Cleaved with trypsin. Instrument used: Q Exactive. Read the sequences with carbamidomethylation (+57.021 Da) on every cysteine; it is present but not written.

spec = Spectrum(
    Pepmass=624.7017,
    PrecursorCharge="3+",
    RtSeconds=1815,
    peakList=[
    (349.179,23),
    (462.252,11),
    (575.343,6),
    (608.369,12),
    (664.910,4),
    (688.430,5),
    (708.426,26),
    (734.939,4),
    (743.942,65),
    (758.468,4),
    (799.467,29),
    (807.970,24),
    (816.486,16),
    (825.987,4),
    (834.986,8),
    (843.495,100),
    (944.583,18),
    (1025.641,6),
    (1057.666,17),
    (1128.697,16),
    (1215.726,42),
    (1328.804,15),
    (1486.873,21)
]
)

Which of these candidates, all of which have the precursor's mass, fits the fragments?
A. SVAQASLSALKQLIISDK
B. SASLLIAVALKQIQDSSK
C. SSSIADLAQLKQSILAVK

Chosen: A (SVAQASLSALKQLIISDK).

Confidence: secure, 99%
Fragment matches:
349.179	y3
462.252	y4
575.343	y5
608.369	y11^2
664.910	y12^2
688.430	y6
708.426	y13^2
734.939	y14-18^2
743.942	y14^2
799.467	y7-17
807.970	y15^2
816.486	y7
834.986	y16-17^2
843.495	y16^2
944.583	y8
1057.666	y9
1128.697	y10
1215.726	y11
1328.804	y12
1486.873	y14